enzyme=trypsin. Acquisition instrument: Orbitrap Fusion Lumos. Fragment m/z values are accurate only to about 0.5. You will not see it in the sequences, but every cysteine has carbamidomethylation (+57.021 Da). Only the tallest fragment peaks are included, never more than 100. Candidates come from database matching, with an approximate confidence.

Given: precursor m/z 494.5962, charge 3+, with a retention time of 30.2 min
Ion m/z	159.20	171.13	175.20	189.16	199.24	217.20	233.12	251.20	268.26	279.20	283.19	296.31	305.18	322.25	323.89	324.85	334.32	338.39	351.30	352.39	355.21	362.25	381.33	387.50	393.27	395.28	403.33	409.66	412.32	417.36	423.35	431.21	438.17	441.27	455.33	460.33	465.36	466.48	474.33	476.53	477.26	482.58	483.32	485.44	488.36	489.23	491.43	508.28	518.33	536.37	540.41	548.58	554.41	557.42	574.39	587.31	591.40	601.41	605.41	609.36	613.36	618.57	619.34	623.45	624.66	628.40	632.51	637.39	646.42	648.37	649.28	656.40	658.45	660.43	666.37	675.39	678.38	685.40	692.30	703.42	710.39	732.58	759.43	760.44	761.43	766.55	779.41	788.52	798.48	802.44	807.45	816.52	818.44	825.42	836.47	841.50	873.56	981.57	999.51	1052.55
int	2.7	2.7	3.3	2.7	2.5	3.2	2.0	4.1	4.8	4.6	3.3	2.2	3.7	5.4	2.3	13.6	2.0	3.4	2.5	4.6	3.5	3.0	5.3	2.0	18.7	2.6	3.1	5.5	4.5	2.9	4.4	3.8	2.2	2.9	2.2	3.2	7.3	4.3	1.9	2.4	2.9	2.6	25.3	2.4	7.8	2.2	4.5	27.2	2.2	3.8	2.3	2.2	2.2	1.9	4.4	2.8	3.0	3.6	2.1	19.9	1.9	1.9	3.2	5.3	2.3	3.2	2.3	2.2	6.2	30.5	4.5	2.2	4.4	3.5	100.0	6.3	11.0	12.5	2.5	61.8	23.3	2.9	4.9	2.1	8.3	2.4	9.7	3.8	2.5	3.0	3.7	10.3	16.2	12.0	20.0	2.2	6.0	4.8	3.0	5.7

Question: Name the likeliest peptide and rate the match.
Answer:
- KSPVAYGLGTDAFR	confident, 99%

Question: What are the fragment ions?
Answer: 175.20 (y1), 322.25 (y2), 393.27 (y3), 395.28 (b4-NH3), 412.32 (b4), 465.36 (b5-H2O), 483.32 (b5), 508.28 (y4), 609.36 (y5), 628.40 (b6-H2O), 646.42 (b6), 648.37 (y6-H2O), 649.28 (y6-H2O iso1), 666.37 (y6), 685.40 (b7-H2O), 703.42 (b7), 761.43 (y7-H2O), 779.41 (y7), 816.52 (b8), 818.44 (y8-H2O), 836.47 (y8), 873.56 (b9), 999.51 (y9)